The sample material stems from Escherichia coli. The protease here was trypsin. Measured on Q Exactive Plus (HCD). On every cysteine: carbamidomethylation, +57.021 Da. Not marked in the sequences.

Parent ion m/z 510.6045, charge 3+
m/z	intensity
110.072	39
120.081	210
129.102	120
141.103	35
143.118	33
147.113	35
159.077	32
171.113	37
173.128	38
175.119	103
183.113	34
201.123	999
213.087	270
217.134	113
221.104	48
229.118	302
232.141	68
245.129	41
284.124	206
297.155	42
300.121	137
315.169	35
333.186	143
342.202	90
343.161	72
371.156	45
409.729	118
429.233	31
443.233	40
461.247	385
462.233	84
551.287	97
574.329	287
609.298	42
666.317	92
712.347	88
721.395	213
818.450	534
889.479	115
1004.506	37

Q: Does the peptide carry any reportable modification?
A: No.

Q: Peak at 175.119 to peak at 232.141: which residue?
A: That is a gap of 57.022, so it matches glycine (G) (residue mass 57.021).

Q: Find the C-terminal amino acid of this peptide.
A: Arginine, written R.

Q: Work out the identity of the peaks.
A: 175.119: y1 +R; 232.141: y2 +G; 333.186: y3 +T; 461.247: y4 +Q; 574.329: y5 +I; 721.395: y6 +F; 818.450: y7 +P; 409.729: y7(2+); 889.479: y8 +A; 1004.506: y9 +D; 551.287: y10(2+) +P; 229.118: b2 +DI; 342.202: b3 +L; 429.233: b4 +S; 712.347: b7 +PDA; 443.233: y4-H2O; 201.123: a2; 159.077: internal-TG; 213.087: internal-PD; 217.134: internal-PF-CO; 245.129: internal-PF; 284.124: internal-PDA; 300.121: internal-SPD; 371.156: internal-SPDA; 120.081: Imm-F

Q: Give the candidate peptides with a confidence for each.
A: DILSPDAPFIQTGR (confident, 99%)

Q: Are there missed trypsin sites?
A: None present.

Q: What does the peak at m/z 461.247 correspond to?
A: The ion observed at m/z 461.247 is y4. It represents the last 4 residues (QTGR), charge 1+.